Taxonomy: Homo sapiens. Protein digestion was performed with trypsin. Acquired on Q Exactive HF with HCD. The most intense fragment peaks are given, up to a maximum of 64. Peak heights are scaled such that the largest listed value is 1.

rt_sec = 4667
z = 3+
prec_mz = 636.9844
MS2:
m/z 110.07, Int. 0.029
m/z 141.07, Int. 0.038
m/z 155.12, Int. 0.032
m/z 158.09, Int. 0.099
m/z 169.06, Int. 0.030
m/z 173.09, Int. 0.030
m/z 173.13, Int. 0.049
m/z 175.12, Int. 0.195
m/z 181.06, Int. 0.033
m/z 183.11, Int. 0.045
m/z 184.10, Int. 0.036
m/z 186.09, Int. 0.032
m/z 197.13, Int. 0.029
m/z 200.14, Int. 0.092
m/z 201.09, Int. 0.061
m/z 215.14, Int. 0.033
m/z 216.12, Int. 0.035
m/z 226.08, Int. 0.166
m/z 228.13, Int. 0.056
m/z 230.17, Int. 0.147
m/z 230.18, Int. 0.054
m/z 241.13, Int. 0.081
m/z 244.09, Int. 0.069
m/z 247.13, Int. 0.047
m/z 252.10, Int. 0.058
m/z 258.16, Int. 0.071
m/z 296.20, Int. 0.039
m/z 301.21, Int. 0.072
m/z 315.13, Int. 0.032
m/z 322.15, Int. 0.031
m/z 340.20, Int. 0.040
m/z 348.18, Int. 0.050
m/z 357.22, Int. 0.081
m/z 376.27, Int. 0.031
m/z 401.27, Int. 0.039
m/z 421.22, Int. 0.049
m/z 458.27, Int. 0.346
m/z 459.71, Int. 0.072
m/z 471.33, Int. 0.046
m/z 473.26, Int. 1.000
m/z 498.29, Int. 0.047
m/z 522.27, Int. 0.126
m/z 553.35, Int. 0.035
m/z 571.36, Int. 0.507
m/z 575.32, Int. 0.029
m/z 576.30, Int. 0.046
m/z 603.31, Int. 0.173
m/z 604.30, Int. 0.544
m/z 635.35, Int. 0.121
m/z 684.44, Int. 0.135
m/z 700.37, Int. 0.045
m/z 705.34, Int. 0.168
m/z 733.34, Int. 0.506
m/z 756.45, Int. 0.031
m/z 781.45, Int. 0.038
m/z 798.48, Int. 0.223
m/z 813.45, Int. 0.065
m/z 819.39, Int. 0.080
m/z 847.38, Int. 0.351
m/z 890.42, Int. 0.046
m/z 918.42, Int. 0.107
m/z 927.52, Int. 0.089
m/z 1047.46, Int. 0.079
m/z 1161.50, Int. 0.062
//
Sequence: [TMT6plex]-AGDMENAENILTVM[Oxidation]R (near certain, 99%)
Mods: a TMT 6/10/11-plex tag on the N-terminus and oxidation on M14 | Monoisotopic mass: 1907.9284 Da | Error: +1.6 ppm | Share of listed intensity explained: 81% | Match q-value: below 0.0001 | From protein: Leucine-rich PPR motif-containing protein, mitochondrial (LRPPRC, P42704) | Species: Homo sapiens | Precursor neutral mass: 1907.931 Da | Stretches of unproven order: G2-D3
Interpreted peaks:
ion	m/z
b3+	473.26
b4+	604.30
y5-CH4SO+	571.36
b5+	733.34
b6+	847.38
y4-CH4SO+	458.27
y7-CH4SO+	798.48
y1+	175.12
a5+	705.34
internal-EN-H2O	226.08
tag ion	230.17
y6-CH4SO+	684.44
y4+	522.27
y5+	635.35
b7+	918.42
y1-NH3+	158.09
internal-NI-CO	200.14
y8-CH4SO+	927.52
y3-CH4SO+	357.22
a6+	819.39
b8+	1047.46
b1+	301.21
y2-CH4SO+	258.16
internal-EN	244.09
b9+	1161.50
internal-AE	201.09
internal-NI	228.13
y3+	421.22
a4+	576.30
a7+	890.42
internal-LT	215.14
internal-ENA	315.13
internal-NA	186.09
y2+	322.15
internal-AE-CO	173.09
internal-LT-H2O	197.13